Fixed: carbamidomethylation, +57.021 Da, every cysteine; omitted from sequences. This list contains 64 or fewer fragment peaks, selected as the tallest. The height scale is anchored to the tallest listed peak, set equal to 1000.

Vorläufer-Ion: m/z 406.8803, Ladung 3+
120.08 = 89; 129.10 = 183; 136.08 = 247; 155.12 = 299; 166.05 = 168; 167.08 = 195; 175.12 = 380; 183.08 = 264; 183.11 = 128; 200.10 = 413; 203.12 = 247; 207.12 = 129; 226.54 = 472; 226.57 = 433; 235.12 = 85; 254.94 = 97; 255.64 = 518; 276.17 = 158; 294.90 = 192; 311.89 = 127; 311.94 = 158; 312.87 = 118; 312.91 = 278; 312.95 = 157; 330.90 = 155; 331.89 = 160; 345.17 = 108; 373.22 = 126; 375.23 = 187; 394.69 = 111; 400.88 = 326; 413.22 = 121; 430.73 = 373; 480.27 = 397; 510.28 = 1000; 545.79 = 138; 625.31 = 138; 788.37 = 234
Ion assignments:
- y1, 175.12
- y2, 276.17
- y6^2, 373.22
- y3, 375.23
- precursor-18^3, 400.88
- y7^2, 430.73
- y8^2, 480.27
- y9^2, 545.79
Assignment: QMVDRDVVTR
Probability: 99%
Could also be: none found
Modifications: none | Formula: C49H87N17O17S | Calculated mass: 1217.6187 Da | Precursor error: +0.3 ppm | Share of listed intensity explained: 23% | Bonds covered: 7 of 9 | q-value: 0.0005 | Precursor neutral mass: 1217.619 Da
Probable second peptide in the scan: AQVMYDPHTR, charge 3, m/z 406.53; its peaks: b2 200.10, y3 413.22, y4 510.28, y5 625.31, y6 788.37

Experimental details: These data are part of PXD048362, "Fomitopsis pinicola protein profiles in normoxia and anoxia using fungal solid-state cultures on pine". Biological source: Fomitopsis pinicola. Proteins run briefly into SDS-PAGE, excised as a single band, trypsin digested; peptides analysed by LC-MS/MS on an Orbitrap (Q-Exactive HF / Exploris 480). Proteins were proteolysed with trypsin. Analysis was carried out on Orbitrap Exploris 480.